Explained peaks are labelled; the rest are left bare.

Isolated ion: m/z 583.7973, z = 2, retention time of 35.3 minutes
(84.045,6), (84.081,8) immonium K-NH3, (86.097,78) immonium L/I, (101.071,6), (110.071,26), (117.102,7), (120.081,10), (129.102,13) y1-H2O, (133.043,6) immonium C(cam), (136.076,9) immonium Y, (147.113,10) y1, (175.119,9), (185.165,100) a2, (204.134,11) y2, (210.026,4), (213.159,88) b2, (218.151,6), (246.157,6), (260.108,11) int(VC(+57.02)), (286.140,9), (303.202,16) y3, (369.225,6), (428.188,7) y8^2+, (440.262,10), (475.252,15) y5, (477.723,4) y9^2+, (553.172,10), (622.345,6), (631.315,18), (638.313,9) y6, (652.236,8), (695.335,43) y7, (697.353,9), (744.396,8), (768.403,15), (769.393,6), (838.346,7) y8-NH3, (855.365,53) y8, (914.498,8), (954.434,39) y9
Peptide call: VLVC(+57.02)GYGDVGK
ID confidence: 99%
Chemical formula: C51H83N13O16S
Mass error: -0.1 ppm
Matched intensity: 73%
Bonds covered: 8 of 10
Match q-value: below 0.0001
Order not fixed by the main ion series: V1-L2, G7-D8

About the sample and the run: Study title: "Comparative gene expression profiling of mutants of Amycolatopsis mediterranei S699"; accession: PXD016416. The sample material stems from Amycolatopsis mediterranei S699. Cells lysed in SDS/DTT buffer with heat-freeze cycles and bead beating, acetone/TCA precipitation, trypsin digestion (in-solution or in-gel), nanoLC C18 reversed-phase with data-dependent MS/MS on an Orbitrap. Conditions of this sample: material: cells. Cleaved with trypsin. Spectra were acquired on Q Exactive.